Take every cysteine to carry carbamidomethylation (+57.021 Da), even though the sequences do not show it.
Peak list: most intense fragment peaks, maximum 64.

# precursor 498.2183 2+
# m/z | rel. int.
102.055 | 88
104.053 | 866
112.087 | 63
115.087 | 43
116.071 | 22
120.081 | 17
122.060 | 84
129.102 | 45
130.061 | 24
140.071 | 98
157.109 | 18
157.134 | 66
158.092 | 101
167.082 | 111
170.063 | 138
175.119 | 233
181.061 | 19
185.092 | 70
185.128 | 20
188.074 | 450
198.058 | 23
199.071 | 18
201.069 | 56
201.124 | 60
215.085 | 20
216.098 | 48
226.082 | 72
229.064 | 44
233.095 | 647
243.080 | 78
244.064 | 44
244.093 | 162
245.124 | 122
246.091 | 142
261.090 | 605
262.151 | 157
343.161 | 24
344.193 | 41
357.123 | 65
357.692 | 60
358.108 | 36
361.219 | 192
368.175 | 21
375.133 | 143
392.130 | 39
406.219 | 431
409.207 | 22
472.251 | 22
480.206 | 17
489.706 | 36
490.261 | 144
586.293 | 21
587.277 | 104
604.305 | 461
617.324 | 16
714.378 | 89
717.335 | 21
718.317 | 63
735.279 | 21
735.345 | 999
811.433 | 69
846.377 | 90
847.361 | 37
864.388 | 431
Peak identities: y1 +R (175.119), y2 +S (262.151), y3 +V (361.219), y4 +E (490.261), y5 +N (604.305), y6 +M (735.345), y6^2+ (368.175), y7 +E (864.388), b2 +ME (261.090), b3 +M (392.130), y1-18 (157.109), y1-17 (158.092), y2-17 (245.124), y3-17 (344.193), y4-18 (472.251), y5-18 (586.293), y5-17 (587.277), y6-18 (717.335), y6-17 (718.317), y7-18 (846.377), y7-17 (847.361), b2-18 (243.080), a2 (233.095), precursor-17^2+ (489.706), internal NE-28 (216.098), internal NE-18 (226.082), internal NE (244.093), internal MN (246.091), internal NEV (343.161), internal EMN-18 (357.123), internal EMN (375.133), immonium E (102.055), immonium M (104.053), immonium R-17 (112.087)
Proposed sequence: MEMNEVSR
Match confidence: high, 99%
Modifications: none | Molecular formula: C38H66N12O15S2 | Calculated mass: 994.4212 Da | Explained intensity: 74% | Cleavages seen: 7 of 7 | Species: Brugia malayi | Measured neutral mass: 994.422 Da

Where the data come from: Sample from Brugia malayi. Sample conditions: material: whole worms; time: adult female; treatment: PNGase F deglycosylation in 18O water; extract: total tryptic peptides (no enrichment). The proteins underwent trypsin digestion. Spectra from Q Exactive, fragmentation method HCD.